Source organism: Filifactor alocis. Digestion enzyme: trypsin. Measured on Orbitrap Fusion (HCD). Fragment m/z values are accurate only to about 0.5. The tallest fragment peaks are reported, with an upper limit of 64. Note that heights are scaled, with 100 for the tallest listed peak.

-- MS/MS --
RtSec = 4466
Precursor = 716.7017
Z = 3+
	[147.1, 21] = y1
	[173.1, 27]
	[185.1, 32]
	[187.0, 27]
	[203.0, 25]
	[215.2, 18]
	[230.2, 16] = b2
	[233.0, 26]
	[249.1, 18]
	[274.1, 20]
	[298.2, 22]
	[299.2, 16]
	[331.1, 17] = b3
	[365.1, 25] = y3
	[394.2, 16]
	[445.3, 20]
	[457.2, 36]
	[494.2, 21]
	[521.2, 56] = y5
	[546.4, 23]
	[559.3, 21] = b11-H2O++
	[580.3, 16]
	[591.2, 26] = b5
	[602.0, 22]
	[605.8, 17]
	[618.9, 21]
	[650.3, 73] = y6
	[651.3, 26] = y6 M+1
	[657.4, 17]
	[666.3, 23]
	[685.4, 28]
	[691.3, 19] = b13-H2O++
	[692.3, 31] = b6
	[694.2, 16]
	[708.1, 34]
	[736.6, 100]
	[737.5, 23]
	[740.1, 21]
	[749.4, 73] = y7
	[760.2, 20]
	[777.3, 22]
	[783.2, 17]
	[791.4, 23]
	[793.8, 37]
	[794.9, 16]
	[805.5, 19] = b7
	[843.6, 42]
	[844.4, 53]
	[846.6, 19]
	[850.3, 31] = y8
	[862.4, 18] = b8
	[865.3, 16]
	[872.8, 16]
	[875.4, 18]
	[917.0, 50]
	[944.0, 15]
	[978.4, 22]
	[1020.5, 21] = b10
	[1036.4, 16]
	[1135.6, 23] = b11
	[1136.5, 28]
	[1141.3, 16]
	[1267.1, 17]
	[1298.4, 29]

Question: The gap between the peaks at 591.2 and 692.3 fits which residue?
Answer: The gap amounts to 101.1; the matching residue is threonine (T) at residue mass 101.0.

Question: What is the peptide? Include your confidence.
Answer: KTTIFTLGSADYTVEGVAM(ox)K (0.99)

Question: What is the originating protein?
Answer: Copper amine oxidase domain protein (HMPREF0389_01225, D6GSY8), residues 581 to 600.

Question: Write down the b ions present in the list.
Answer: b2, b3, b5, b6, b7, b8, b10 and b11.